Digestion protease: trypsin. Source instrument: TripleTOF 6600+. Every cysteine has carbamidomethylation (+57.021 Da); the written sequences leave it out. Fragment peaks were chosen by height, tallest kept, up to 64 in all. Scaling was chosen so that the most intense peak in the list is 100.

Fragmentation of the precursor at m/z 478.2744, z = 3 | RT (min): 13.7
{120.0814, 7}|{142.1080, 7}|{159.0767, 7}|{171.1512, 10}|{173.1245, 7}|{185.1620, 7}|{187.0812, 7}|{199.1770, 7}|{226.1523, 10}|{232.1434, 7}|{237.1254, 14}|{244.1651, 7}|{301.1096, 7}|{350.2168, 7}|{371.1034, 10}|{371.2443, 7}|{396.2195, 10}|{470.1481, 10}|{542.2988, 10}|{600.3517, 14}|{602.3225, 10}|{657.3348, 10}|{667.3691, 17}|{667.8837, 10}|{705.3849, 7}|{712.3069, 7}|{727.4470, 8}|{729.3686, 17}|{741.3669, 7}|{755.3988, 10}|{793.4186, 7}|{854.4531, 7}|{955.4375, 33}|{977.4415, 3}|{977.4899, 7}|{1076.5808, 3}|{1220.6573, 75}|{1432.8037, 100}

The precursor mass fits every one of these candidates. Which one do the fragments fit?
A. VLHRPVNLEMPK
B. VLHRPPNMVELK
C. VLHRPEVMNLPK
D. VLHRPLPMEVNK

C (VLHRPEVMNLPK).

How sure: 99%
Assigned peaks: 185.1620 a2; 226.1523 y2-H2O; 244.1651 y2; 350.2168 b3; 542.2988 y9++; 602.3225 y5; 667.3691 y11++; 1076.5808 b9; 1220.6573 y10; 1432.8037 prec